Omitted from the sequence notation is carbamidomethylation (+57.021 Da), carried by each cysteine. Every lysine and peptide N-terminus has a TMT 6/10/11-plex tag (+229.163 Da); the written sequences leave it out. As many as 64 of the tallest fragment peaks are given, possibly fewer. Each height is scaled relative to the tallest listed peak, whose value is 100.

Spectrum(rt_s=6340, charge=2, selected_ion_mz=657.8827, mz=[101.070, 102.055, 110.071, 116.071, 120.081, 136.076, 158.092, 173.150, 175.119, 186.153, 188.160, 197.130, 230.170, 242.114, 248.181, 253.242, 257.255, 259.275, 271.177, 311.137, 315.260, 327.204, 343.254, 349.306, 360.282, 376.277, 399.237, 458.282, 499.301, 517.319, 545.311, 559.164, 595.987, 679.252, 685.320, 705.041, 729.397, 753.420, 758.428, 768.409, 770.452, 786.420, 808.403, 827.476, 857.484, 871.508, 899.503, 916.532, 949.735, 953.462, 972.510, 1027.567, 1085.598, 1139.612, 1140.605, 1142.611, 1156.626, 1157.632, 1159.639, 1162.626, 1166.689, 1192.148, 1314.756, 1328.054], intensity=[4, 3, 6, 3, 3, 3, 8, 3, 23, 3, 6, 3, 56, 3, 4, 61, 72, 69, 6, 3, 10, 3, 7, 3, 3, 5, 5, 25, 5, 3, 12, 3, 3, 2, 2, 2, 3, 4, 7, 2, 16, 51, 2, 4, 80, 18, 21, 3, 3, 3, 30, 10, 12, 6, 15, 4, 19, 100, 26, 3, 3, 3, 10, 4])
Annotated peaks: 175.119 = y1 +R; 770.452 = y7; 857.484 = y8 +S; 972.510 = y9 +D; 343.254 = b1 +L; 458.282 = b2 +D; 545.311 = b3 +S; 729.397 = b5 +PS; 786.420 = b6 +G; 899.503 = b7 +I; 1027.567 = b8 +Q; 158.092 = y1-NH3; 271.177 = y2-NH3; 399.237 = y3-NH3; 753.420 = y7-NH3; 768.409 = b6-H2O; 315.260 = a1; 517.319 = a3; 758.428 = a6; 871.508 = a7; 1314.756 = precursor; 242.114 = int(PSG); 101.070 = imm. Q; 230.170 = tag ion
Putative peptide: LDSPSGIQIR
Assignment confidence: 0.99
PTMs: only the fixed ones; Chemical formula: C54[13C]4H100N15[15N]O18; Intensity explained: 46%; Cleavages seen: 8 of 9; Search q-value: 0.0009; Protein: Dynein heavy chain tail domain-containing protein (MGAL_10B018275, A0A8B6FLH4); Residues: 217-226; Taxon: Mytilus galloprovincialis; Neutral mass: 1313.751 Da; Order taken from the database: P4-S5

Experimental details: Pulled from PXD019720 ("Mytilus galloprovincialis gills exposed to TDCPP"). This sample is of Mytilus galloprovincialis origin. Recorded for this sample: run type: fraction series; material: gills; mixed conditions: control, solvent control (acetone) and TDCPP 10 µg/L at 7 and 28 days; extract: high pH reversed-phase peptide fraction; fraction: fraction 5. Protein cleavage by trypsin. MS instrument: LTQ Orbitrap Elite.